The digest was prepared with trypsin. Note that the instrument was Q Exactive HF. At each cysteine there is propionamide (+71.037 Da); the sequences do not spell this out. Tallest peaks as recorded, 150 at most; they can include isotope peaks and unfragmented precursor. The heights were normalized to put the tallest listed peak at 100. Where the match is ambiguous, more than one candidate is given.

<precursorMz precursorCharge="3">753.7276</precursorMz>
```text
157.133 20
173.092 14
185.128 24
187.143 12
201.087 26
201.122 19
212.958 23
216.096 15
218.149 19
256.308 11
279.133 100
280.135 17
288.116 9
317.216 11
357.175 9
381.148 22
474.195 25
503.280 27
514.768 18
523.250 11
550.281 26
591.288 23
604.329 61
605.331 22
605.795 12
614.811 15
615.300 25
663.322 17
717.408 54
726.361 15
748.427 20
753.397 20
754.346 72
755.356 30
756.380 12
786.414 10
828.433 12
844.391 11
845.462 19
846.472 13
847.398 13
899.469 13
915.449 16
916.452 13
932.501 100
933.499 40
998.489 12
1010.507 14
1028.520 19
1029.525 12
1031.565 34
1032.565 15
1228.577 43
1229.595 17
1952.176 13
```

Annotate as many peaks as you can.
- 218.15: y2
- 317.22: y3
- 503.28: y5
- 604.33: y6
- 717.41: y7
- 845.46: y8
- 932.50: y9
- 1031.57: y10
- 185.13: b2
- 899.47: b8
- 1028.52: b9
- 514.77: b9(2+)
- 550.28: b10(2+)
- 1228.58: b11
- 614.81: b11(2+)
- 828.43: b15(2+)
- 201.12: y2-NH3
- 1010.51: b9-H2O
- 605.80: b11-H2O(2+)
- 157.13: a2
- 173.09: internal-AT
- 201.09: internal-EA
- 216.10: internal-SQ
- 288.12: internal-TGE
- 357.18: internal-QDL
- 605.33: y6+i
- 846.47: y8+i
- 933.50: y9+i
- 1029.53: b9+i
- 1032.57: y10+i

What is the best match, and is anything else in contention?
IATEKQDLEAEVSQLTGEVAK
Chance of being right: 99%

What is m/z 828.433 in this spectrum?
The annotation at m/z 828.433 is b15(2+), which stands for the first 15 residues (IATEKQDLEAEVSQL), charge 2+.

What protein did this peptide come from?
Diaphanous related formin 1 (DIAPH1, A0ABI0NVG4), residues 529 to 549.